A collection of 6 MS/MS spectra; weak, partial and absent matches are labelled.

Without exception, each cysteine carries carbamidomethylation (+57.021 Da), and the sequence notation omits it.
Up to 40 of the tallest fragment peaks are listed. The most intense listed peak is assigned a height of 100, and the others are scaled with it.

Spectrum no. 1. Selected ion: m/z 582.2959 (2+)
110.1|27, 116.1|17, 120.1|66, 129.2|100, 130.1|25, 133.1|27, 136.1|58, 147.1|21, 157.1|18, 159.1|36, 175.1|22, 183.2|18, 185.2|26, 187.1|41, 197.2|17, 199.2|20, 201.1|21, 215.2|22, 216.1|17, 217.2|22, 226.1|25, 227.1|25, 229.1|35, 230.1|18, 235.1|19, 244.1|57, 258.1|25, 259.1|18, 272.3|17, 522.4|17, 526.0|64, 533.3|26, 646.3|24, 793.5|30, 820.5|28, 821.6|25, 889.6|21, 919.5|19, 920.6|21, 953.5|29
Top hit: unidentified

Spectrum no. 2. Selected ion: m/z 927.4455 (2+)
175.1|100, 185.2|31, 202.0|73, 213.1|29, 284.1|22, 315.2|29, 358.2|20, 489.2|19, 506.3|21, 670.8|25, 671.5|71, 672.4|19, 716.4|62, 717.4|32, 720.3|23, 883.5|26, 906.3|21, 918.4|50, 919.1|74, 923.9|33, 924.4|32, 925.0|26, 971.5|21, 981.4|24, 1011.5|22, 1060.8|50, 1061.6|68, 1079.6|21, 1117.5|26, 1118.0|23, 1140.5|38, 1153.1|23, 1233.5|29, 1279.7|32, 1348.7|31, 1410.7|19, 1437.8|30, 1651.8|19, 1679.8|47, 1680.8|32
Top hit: VLAE[Methyl]MREQYE[Methyl]AMAER (75%); alternatively VLAEMR[Methyl]EQYE[Methyl]AMAER (5%); alternatively VLAEMRE[Methyl]QYE[Methyl]AMAER (5%)
Protein: Keratin, type I cytoskeletal 13 (KRT13, P13646)
Location: 273-287
Assigned peaks (first sequence):
175.1 y1
185.2 a2
213.1 b2
284.1 b3
358.2 y3-NH3
489.2 y4-NH3
506.3 y4
720.3 y6
883.5 y7
918.4 parent-H2O++
971.5 b8
1011.5 y8
1117.5 b9-NH3
1140.5 y9
1348.7 b11
1410.7 y11-NH3
1651.8 a14
1679.8 b14
1680.8 b14 M+1

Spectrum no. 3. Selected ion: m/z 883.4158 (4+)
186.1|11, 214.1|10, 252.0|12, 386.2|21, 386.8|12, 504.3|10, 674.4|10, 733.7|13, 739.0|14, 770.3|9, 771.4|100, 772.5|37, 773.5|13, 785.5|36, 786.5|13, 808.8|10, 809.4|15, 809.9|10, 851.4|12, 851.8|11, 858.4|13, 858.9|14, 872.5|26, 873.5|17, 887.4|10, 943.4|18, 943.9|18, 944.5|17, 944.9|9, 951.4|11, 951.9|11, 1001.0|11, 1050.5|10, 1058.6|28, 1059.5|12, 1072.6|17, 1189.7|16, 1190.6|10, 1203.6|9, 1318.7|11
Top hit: NHEEEMKEFSNQVVGQVNVE[Methyl]MDATPGIDLTR (40%); alternatively NHEEEMKE[Methyl]FSNQVVGQVNVEMDATPGIDLTR (15%); alternatively NHEEEMKEFSNQVVGQVNVEMD[Methyl]ATPGIDLTR (15%)
Assigned peaks (first sequence):
252.0 b2
504.3 y4
674.4 y6
770.3 b6
771.4 y7
772.5 y7 M+1
851.4 b14++
872.5 y8
873.5 y8 M+1
887.4 y16++ or b23+++
943.4 y9
943.9 b16++
1050.5 b18++
1058.6 y10
1059.5 y10 M+1
1189.7 y11
1190.6 y11 M+1

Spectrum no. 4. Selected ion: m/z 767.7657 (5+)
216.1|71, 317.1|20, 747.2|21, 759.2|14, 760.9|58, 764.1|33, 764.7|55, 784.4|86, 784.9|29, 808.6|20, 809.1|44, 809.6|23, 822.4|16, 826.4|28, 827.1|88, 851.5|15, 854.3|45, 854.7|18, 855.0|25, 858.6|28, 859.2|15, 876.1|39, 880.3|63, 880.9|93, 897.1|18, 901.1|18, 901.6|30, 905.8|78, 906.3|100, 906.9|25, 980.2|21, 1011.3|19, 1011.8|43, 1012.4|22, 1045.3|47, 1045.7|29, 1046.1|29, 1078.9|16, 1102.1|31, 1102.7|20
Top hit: SQTSQAVTGGHTQIQAGSHTETVEQ[Deamidated]DRSQTVSHGGAR (25%); alternatively SQTSQAVTGGHTQIQAGSHTETVEQDRSQ[Deamidated]TVSHGGAR (20%); alternatively SQTSQAVTGGHTQIQ[Deamidated]AGSHTETVEQDRSQTVSHGGAR (5%); alternatively SQTSQAVTGGHTQ[Deamidated]IQAGSHTETVEQDRSQTVSHGGAR (5%)
Assigned peaks (first sequence):
216.1 b2
317.1 b3
764.1 parent-H2O^5
784.4 y8
827.1 b17++
851.5 y24+++
980.2 y18++
1011.8 y29+++
1045.3 y30+++ or b21-H2O++
1102.1 y32+++

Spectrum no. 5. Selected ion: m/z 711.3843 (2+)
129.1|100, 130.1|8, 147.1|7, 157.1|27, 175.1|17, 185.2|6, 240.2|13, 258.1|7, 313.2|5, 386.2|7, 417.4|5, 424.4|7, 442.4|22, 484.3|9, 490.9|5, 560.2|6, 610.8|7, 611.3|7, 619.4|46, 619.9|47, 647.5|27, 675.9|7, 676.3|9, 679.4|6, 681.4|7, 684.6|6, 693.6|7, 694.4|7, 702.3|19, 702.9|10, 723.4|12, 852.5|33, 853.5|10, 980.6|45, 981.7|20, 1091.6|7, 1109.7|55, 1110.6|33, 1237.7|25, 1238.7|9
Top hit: AIKEKEYE[Methyl]IER (80%); alternatively AIKEKEYEIE[Methyl]R (10%)
Protein: Desmoplakin (DSP, P15924)
Location: 1163-1173
Assigned peaks (first sequence):
157.1 a2 or y1-H2O
175.1 y1
185.2 b2
313.2 b3
417.4 y3
424.4 b4-H2O
442.4 b4
490.9 y7++
560.2 y4
619.4 y9++
676.3 y10++
681.4 b6-H2O
702.3 parent-H2O++
723.4 y5
852.5 y6
853.5 y6 M+1
980.6 y7
981.7 y7 M+1
1091.6 y8-H2O
1109.7 y8
1110.6 y8 M+1
1237.7 y9
1238.7 y9 M+1

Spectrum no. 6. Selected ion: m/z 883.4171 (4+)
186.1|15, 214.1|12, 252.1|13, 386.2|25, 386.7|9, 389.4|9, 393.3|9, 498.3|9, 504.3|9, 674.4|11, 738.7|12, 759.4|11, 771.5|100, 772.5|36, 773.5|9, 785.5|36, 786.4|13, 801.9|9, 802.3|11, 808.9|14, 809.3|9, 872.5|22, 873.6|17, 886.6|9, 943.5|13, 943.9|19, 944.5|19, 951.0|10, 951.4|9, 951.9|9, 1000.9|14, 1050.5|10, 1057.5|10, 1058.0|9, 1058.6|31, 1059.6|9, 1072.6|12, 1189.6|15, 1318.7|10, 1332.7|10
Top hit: NHEEEMKE[Methyl]FSNQVVGQVNVEMDATPGIDLTR (20%); alternatively NHE[Methyl]EEMKEFSNQVVGQVNVEMDATPGIDLTR (20%); alternatively NHEE[Methyl]EMKEFSNQVVGQVNVEMDATPGIDLTR (20%); alternatively NHEEE[Methyl]MKEFSNQVVGQVNVEMDATPGIDLTR (20%)
Assigned peaks (first sequence):
252.1 b2
389.4 y3
504.3 y4
674.4 y6
738.7 b19+++
759.4 b12++
771.5 y7
772.5 y7 M+1
808.9 b13++
872.5 y8
943.5 y9
951.0 b16++
1000.9 b17++
1057.5 b18++
1058.6 y10
1059.6 y10 M+1
1189.6 y11
1318.7 y12

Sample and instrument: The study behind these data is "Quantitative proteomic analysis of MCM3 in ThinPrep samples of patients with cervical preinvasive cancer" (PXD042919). The sample was obtained from Homo sapiens. Pilot clinical proteomics study testing whether proteins measured in residual ThinPrep cervical cytology samples (notably MCM3 and EVPL) can discriminate women with no lesion (NILM), ASC-US and low-grade lesion or worse (≥LSIL). These runs are the label-free DDA shotgun analyses of individual patient ThinPrep samples, measured in monthly batches on two Orbitrap instruments; targeted PRM was used for quantification. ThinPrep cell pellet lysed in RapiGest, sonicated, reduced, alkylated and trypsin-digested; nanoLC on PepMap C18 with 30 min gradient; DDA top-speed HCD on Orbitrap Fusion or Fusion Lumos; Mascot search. Cleaved with trypsin. Fragment m/z values are accurate only to about 0.5.